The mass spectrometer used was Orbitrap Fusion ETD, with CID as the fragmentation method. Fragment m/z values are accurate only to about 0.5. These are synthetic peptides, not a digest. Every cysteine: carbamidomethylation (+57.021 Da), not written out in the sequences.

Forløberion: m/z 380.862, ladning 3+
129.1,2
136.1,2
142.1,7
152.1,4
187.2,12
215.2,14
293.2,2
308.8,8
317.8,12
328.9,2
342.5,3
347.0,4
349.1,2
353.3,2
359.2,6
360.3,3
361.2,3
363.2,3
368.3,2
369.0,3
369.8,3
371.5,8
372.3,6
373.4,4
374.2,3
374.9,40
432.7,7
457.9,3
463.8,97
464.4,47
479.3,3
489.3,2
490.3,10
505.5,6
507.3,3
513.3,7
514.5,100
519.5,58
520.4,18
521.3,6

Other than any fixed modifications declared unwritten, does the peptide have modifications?
None to report.

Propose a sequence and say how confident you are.
LTYEEKMAR (confidence 95%)

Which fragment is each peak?
y5++ 317.8; y7++ 463.8; y8++ 514.5; b2 215.2; b4 507.3; a2 187.2; precursor-H2O+++ 374.9; imm. Y 136.1

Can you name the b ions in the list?
b2 and b4.

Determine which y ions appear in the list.
y5, y7 and y8.